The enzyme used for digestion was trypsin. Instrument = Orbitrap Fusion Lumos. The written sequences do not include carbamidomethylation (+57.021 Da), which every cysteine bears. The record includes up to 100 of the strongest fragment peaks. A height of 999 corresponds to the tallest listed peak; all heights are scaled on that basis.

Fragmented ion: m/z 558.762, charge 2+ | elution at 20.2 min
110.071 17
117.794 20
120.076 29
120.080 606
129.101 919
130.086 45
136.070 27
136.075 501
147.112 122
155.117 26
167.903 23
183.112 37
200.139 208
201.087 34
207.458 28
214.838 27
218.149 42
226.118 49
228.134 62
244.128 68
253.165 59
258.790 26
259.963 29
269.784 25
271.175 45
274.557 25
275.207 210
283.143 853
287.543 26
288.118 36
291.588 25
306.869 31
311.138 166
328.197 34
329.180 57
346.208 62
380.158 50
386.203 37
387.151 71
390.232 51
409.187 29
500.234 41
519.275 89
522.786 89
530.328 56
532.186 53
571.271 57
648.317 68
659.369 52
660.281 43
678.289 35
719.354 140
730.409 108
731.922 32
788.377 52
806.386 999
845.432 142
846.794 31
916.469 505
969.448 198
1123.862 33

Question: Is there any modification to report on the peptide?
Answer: No modification to report.

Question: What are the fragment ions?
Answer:
m/z 147.11: y1 +K
m/z 275.21: y2 +K
m/z 390.23: y3 +D
m/z 519.28: y4 +E
m/z 648.32: y5 +E
m/z 719.35: y6 +A
m/z 806.39: y7 +S
m/z 969.45: y8 +Y
m/z 311.14: b2 +FY
m/z 129.10: y1-H2O
m/z 130.09: y1-NH3
m/z 788.38: y7-H2O
m/z 380.16: b3-H2O
m/z 283.14: a2
m/z 201.09: AE internal
m/z 244.13: DK internal
m/z 288.12: SAE internal
m/z 120.08: imm(F)
m/z 136.08: imm(Y)

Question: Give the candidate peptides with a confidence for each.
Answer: FYSAEEDKK
Assignment confidence: confident
Looks chimeric with: AKADAEALQAK [z=2] - b2 200.14, y2 218.15, b3 271.18, y3 346.21, b4 386.20, y5 530.33, y6 659.37, y7 730.41, y8 845.43, y9 916.47